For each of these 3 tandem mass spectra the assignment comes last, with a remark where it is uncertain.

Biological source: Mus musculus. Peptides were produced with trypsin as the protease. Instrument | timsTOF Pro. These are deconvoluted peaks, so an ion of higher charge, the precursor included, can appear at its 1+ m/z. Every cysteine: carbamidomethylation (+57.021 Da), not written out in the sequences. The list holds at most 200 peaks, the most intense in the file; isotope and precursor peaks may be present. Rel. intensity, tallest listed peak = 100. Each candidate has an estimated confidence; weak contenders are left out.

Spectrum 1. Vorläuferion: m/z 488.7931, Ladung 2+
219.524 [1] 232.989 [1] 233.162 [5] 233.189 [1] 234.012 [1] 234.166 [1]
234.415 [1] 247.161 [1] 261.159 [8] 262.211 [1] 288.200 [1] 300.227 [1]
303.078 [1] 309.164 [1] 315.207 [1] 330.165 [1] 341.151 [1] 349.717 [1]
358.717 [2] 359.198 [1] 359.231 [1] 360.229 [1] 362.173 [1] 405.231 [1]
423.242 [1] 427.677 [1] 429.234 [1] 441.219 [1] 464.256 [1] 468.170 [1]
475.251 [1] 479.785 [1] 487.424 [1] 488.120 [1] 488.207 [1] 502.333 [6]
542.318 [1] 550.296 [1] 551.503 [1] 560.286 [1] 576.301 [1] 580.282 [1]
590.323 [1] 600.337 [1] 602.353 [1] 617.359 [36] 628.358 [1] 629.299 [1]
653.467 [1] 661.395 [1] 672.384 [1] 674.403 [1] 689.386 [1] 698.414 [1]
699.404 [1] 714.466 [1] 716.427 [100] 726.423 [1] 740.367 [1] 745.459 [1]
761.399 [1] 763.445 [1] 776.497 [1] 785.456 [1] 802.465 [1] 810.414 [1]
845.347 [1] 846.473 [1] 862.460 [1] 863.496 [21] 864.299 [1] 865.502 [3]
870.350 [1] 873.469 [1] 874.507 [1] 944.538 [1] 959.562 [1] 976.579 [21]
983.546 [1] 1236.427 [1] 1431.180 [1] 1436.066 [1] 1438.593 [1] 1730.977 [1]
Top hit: LFVDK[hydroxyisobutyryl]IR (prob. 0.90)
Formula: C46H77N11O12
Precursor error: -3.8 ppm
Matched intensity: 92%
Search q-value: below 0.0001
Measured neutral mass: 975.572 Da
Fragment annotation: 233.16 a2, 234.17 a2 13C, 261.16 b2, 288.20 y2, 330.17 internal-DK[hydroxyisobutyryl], 358.72 y5++, 360.23 b3, 362.17 internal-FVD, 423.24 y6-H2O++, 429.23 internal-VDK[hydroxyisobutyryl], 475.25 b4, 479.79 precursor-H2O++, 502.33 y3, 542.32 internal-VDK[hydroxyisobutyryl]I, 576.30 internal-FVDK[hydroxyisobutyryl], 600.34 y4-NH3, 617.36 y4, 689.39 b5, 698.41 y5-H2O, 699.40 y5-NH3, 716.43 y5, 802.47 b6, 846.47 y6-NH3, 863.50 y6, 976.58 precursor

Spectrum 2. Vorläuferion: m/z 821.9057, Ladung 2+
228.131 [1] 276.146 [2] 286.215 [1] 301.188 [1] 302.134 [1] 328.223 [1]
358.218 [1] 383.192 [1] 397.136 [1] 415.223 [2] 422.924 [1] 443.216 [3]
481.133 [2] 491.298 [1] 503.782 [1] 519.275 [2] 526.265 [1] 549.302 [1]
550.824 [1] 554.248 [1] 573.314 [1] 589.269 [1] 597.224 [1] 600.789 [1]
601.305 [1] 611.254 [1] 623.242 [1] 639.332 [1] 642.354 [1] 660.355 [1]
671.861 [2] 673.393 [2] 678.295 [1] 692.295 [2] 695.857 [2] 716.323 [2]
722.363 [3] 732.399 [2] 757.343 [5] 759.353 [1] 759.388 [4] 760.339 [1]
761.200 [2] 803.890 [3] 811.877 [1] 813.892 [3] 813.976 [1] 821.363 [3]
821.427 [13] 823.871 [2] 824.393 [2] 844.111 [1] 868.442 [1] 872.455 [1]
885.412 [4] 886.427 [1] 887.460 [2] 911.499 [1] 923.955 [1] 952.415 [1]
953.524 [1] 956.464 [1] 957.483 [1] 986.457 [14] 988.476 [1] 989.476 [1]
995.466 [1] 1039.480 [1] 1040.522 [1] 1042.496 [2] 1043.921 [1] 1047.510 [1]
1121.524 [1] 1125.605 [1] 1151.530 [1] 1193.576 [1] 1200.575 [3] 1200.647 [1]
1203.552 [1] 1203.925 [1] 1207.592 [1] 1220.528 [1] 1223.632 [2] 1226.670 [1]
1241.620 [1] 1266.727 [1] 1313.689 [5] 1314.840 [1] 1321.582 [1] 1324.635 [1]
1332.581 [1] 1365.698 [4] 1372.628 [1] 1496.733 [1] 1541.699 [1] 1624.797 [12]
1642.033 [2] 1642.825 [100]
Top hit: AEELK[hydroxyisobutyryl]TQANDYFK (prob. 0.40)
Measured neutral mass: 1641.797 Da
Fragment annotation: 302.13 a3, 443.22 b4, 600.79 y9++, 639.33 b5-H2O, 757.34 y6, 868.44 b7-H2O, 885.41 y7, 957.48 b8, 986.46 y8, 1200.58 y9, 1313.69 y10, 1332.58 b11-NH3

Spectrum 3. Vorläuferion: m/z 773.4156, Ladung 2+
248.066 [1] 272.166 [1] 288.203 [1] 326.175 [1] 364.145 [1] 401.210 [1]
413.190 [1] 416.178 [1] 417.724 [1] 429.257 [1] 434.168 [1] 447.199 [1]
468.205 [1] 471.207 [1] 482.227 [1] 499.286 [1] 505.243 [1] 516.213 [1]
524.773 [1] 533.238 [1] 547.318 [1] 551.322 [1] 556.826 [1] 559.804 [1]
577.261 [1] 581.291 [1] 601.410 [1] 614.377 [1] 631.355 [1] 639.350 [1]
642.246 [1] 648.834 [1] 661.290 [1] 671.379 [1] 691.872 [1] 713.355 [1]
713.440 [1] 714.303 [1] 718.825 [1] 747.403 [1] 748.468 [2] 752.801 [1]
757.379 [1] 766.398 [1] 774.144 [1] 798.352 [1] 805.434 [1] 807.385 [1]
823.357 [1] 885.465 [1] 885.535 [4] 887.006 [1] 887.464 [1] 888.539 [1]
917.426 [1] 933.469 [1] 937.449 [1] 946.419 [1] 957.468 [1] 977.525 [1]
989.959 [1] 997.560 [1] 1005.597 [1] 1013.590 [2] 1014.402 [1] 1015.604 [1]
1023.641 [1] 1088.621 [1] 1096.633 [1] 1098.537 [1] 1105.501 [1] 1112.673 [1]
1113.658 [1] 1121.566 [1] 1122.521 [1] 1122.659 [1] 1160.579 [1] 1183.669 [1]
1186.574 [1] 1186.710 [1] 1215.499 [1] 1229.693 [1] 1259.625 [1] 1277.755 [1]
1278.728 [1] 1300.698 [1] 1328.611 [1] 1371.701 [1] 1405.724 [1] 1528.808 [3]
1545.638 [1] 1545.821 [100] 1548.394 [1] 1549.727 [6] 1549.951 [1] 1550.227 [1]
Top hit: FGNDVQHFK[hydroxyisobutyryl]VLR (prob. 0.40)
Measured neutral mass: 1544.817 Da
Fragment annotation: 288.20 y2, 434.17 b4, 505.24 a5, 516.21 b5-NH3, 533.24 b5, 556.83 y8++, 601.41 y4, 661.29 b6, 671.38 y10++, 748.47 y5, 798.35 b7, 885.54 y6, 1013.59 y7, 1112.67 y8, 1371.70 b11, 1545.82 precursor